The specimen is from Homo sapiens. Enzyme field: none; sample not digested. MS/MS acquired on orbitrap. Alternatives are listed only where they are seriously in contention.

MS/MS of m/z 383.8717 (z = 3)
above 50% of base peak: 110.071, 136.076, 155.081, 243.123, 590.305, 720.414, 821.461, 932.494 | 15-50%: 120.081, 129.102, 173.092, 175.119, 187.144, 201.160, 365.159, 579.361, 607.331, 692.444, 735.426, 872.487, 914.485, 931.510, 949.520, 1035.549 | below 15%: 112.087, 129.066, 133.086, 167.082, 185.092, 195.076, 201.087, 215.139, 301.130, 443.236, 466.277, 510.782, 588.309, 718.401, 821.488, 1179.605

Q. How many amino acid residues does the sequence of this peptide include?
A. Number of residues: 9.

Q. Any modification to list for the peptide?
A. The answer is no.

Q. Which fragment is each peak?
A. R-NH3 immonium = 112.087, F immonium = 120.081, a2 = 173.092, y1 = 175.119, internal-TL-CO = 187.144, b2 = 201.087, internal-TL = 215.139, y3-NH3 = 443.236, y8^2+ = 510.782, y4-NH3 = 590.305, y4 = 607.331, y5 = 720.414, y6 = 821.461, y7-H2O = 931.510, y7-NH3 = 932.494, y7 = 949.520

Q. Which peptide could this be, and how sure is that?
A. EAQTLFRER
Confidence: secure, 99%
Other possibilities: nothing close
Another precursor seems to contribute: EEAEIIRKY, 3+, precursor 384.21. Ions: y3 = 466.277, y4 = 579.361, y5 = 692.444, y6 = 821.488